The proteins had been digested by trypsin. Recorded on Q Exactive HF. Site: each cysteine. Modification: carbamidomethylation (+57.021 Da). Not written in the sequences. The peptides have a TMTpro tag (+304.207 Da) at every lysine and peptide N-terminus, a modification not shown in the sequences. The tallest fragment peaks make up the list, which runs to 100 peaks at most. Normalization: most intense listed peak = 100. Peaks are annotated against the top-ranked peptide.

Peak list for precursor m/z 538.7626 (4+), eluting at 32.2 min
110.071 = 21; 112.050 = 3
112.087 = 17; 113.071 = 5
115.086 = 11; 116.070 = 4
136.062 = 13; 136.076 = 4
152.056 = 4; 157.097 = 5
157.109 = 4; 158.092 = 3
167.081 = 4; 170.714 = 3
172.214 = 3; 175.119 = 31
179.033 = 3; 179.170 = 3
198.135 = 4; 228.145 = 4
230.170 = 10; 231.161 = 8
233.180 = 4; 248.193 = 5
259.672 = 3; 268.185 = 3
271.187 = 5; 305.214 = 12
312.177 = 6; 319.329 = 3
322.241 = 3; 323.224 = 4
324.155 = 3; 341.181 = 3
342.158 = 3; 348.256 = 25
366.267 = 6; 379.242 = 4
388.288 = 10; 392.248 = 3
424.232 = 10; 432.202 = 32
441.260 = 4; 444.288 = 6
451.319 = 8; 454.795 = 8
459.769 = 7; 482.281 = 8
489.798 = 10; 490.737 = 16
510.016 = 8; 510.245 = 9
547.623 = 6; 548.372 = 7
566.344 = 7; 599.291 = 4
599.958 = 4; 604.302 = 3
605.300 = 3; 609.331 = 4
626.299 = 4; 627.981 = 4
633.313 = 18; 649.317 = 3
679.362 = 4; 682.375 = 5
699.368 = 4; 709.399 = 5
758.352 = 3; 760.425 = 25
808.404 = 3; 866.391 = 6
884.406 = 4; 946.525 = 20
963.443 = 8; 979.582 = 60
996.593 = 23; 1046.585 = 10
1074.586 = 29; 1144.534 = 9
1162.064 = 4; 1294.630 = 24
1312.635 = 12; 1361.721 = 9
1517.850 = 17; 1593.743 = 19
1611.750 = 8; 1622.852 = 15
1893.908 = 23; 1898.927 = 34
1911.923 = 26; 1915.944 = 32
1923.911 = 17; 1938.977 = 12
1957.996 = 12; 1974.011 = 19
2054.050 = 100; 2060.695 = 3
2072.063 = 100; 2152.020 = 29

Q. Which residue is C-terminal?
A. It is arginine (R).

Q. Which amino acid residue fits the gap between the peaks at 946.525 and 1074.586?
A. That is a gap of 128.061, so it matches glutamine (Q) (residue mass 128.059).

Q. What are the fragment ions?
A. {"y1": 175.12, "y3": 432.20, "b1++": 231.16, "b4": 760.43, "b5++": 424.23, "b6": 946.53, "b7": 1074.59, "b10++": 699.37, "y1-H2O": 157.11, "y1-NH3": 158.09, "y8-H3PO4++": 490.74, "y10-H3PO4++": 604.30, "y11-H3PO4": 1294.63, "y14-H3PO4": 1593.74, "b12-H3PO4": 1622.85, "a7": 1046.59, "parent": 2152.02, "internal PPE": 324.16, "immonium R-NH3": 112.09, "whole tag": 305.21}

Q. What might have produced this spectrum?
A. RPSDSVQPPERS(+79.97)PCR
ID confidence: 0.99
Other possibilities: nothing close